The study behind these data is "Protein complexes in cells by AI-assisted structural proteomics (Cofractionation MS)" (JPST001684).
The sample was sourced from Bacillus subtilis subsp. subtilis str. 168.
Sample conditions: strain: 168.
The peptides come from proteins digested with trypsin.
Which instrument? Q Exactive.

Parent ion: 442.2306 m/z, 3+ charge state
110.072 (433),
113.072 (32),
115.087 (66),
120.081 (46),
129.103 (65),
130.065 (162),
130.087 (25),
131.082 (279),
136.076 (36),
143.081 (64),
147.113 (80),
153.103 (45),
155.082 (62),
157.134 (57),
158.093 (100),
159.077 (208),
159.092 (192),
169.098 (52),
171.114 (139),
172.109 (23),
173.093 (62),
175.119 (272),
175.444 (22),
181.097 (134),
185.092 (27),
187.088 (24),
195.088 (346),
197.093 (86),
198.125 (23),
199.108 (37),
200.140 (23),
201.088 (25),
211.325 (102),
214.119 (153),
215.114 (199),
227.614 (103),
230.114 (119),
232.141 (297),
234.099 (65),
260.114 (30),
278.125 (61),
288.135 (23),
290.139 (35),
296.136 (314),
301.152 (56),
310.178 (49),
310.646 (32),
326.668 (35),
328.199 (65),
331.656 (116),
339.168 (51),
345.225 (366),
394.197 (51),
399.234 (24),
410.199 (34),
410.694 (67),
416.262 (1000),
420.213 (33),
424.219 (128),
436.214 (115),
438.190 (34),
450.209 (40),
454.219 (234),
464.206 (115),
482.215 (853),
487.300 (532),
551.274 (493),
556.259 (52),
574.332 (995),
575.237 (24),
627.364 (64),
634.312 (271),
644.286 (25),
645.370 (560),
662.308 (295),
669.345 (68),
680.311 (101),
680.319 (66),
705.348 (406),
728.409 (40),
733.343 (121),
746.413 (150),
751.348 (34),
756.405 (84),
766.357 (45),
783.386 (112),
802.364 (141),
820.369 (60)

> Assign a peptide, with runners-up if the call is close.
HGTWPTASAALGR 99%

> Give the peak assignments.
y1 175.12
y2 232.14
y3 345.23
y4 416.26
y5 487.30
y6 574.33
y7 645.37
y8 746.41
b2 195.09
b3 296.14
b4 482.22
b5++ 290.14
b6 680.32
b7 751.35
y1-NH3 158.09
y2-NH3 215.11
y3-NH3 328.20
y4-NH3 399.23
y7-H2O 627.36
y8-H2O 728.41
b3-H2O 278.13
b4-H2O 464.21
b6-H2O 662.31
b6-H2O++ 331.66
b7-H2O 733.34
b8-H2O 820.37
b8-H2O++ 410.69
a4 454.22
internal AA-CO 115.09
internal GT-CO 131.08
internal AA 143.08
internal TA-H2O 155.08
internal GT 159.08
internal LG 171.11
internal TA 173.09
internal PT-H2O 181.10
internal PT 199.11
internal ASA 230.11
internal TW 288.14
internal ASAA 301.15
imm H 110.07
imm W 159.09

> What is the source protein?
33 kDa chaperonin (hslO, P37565), residues 32 to 44.

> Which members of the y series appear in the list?
y1, y2, y3, y4, y5, y6, y7 and y8.